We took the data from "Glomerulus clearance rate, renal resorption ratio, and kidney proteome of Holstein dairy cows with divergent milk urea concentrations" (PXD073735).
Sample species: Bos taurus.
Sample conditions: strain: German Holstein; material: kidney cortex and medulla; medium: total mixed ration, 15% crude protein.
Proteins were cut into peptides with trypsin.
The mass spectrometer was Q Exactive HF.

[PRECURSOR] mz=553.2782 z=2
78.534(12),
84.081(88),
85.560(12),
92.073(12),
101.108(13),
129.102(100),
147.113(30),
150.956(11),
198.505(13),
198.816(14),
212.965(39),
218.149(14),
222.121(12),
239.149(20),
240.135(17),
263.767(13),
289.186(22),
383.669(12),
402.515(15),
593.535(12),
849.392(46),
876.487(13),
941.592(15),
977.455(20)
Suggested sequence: KQAESASDAAK (99%)
PTMs: none; Theoretical neutral mass: 1104.5411 Da; Matched intensity: 64%; Bond coverage: 5 of 10; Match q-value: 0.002; Source protein: B-cell receptor-associated protein (BCAP31, Q5E9F1); Residues: 138-148; Precursor neutral mass: 1104.542 Da; Order not shown by the fragments: A3-D8
Labelled peaks: 84.08 [immonium K-NH3], 101.11 [a1], 129.10 [y1-H2O], 147.11 [y1], 218.15 [y2], 239.15 [b2-H2O], 240.14 [b2-NH3], 289.19 [y3], 849.39 [y9], 977.46 [y10]